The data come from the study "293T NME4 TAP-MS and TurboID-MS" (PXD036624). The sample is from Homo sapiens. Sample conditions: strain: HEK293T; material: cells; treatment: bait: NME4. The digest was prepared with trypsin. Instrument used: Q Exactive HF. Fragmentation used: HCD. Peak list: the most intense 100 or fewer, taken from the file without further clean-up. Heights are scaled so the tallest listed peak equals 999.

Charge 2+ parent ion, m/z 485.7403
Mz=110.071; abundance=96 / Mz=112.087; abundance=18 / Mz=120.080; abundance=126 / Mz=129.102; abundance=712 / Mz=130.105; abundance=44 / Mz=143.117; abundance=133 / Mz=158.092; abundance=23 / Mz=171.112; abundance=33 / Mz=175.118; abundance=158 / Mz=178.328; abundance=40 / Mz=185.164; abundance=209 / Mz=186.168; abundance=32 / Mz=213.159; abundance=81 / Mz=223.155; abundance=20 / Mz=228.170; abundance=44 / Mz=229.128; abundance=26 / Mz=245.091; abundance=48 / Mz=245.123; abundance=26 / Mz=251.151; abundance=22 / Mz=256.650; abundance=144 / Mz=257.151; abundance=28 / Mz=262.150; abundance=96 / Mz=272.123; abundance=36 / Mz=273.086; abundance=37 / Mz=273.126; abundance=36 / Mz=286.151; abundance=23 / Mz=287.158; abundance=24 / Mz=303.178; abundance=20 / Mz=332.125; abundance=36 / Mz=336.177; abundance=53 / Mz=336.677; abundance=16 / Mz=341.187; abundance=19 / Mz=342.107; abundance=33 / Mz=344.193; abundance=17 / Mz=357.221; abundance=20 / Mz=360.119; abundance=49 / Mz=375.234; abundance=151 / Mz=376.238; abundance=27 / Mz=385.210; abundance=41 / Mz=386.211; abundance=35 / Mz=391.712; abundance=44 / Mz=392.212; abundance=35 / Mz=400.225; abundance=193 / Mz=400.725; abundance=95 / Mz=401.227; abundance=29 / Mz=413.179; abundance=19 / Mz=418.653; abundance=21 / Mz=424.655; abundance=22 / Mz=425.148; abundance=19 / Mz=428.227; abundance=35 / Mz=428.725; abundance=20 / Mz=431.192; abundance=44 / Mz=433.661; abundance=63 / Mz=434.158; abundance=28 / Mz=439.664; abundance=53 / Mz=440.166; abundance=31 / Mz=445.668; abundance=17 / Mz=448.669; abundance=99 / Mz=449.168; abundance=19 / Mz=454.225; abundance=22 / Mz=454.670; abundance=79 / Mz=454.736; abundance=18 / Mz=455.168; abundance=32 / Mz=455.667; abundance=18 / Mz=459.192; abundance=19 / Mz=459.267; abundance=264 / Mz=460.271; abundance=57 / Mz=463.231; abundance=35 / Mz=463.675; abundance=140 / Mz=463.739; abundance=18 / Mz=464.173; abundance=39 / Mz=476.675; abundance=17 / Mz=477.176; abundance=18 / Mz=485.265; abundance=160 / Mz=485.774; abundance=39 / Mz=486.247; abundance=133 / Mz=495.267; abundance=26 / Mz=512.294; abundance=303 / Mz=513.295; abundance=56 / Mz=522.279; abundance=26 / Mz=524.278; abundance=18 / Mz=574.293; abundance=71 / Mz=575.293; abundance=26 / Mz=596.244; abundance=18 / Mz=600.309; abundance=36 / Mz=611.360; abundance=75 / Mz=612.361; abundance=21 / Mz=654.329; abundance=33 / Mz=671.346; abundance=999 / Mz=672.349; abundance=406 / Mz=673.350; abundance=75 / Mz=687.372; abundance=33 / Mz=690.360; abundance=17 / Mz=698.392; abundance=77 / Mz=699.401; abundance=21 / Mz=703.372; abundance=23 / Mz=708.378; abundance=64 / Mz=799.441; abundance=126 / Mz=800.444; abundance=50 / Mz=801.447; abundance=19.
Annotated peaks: 175.118 = y1; 262.150 = y2; 375.234 = y3; 512.294 = y4; 256.650 = y4^2; 611.360 = y5; 360.119 = b3; 459.192 = b4; 596.244 = b5; 158.092 = y1-NH3; 245.123 = y2-NH3; 357.221 = y3-H2O; 495.267 = y4-NH3; 342.107 = b3-H2O; 332.125 = a3; 431.192 = a4; 110.071 = H immonium; 112.087 = R-NH3 immonium; 257.151 = y4^2 M+1; 376.238 = y3 M+1; 513.295 = y4 M+1; 612.361 = y5 M+1
Peptide matches:
1. [Delta:H(2)C(2)]-EM[Oxidation]GVHISR | fairly confident
Mods: an acetaldehyde adduct on the N-terminus and oxidation on M2; Theoretical neutral mass: 969.4702 Da; Precursor error: -4.3 ppm; Intensity explained: 20%; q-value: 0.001; Organism: Homo sapiens; Observed mass: 969.466 Da; Order not fixed by the main ion series: E1-G3